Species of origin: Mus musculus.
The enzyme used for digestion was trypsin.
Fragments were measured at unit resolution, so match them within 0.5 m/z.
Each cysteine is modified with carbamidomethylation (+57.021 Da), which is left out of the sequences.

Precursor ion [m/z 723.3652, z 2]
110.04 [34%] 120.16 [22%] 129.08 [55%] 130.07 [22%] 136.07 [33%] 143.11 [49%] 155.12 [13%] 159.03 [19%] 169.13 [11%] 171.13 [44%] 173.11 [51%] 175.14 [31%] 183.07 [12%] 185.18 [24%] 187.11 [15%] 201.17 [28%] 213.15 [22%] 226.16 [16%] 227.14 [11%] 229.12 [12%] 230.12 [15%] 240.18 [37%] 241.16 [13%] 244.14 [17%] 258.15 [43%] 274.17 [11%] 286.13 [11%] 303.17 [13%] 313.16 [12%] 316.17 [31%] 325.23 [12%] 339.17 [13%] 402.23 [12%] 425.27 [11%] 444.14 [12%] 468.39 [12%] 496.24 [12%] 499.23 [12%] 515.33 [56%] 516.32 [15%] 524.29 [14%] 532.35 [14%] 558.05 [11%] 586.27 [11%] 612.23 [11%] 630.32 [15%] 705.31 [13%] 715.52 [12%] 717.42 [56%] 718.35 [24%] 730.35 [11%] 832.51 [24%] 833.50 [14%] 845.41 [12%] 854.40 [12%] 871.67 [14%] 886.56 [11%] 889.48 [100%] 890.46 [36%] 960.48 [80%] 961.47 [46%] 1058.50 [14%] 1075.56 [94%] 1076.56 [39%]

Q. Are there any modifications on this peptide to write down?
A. Modifications to report: none.

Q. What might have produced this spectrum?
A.
1) GLSLDAGDSDLQVR (99%)

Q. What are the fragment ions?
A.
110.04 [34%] [?] 120.16 [22%] [?] 129.08 [55%] [?] 130.07 [22%] [?] 136.07 [33%] [?] 143.11 [49%] [a2] 155.12 [13%] [?] 159.03 [19%] [?] 169.13 [11%] [?] 171.13 [44%] [b2] 173.11 [51%] [?] 175.14 [31%] [y1] 183.07 [12%] [?] 185.18 [24%] [?] 187.11 [15%] [?] 201.17 [28%] [?] 213.15 [22%] [?] 226.16 [16%] [?] 227.14 [11%] [?] 229.12 [12%] [?] 230.12 [15%] [a3] 240.18 [37%] [b3-H2O] 241.16 [13%] [?] 244.14 [17%] [?] 258.15 [43%] [b3] 274.17 [11%] [y2] 286.13 [11%] [?] 303.17 [13%] [?] 313.16 [12%] [?] 316.17 [31%] [?] 325.23 [12%] [?] 339.17 [13%] [?] 402.23 [12%] [y3] 425.27 [11%] [?] 444.14 [12%] [?] 468.39 [12%] [?] 496.24 [12%] [?] 499.23 [12%] [?] 515.33 [56%] [y4] 516.32 [15%] [y4+i] 524.29 [14%] [?] 532.35 [14%] [?] 558.05 [11%] [?] 586.27 [11%] [?] 612.23 [11%] [?] 630.32 [15%] [y5] 705.31 [13%] [?] 715.52 [12%] [?] 717.42 [56%] [y6] 718.35 [24%] [y6+i] 730.35 [11%] [?] 832.51 [24%] [y7] 833.50 [14%] [y7+i] 845.41 [12%] [?] 854.40 [12%] [?] 871.67 [14%] [?] 886.56 [11%] [?] 889.48 [100%] [y8] 890.46 [36%] [y8+i] 960.48 [80%] [y9] 961.47 [46%] [y9+i] 1058.50 [14%] [y10-NH3] 1075.56 [94%] [y10] 1076.56 [39%] [y10+i]

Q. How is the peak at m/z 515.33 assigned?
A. Ion: y4. m/z: 515.33. Corresponds to the last 4 residues (LQVR), charge 1+.

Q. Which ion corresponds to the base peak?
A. mz=889.48; ion=y8; description=the last 8 residues (GDSDLQVR), charge 1+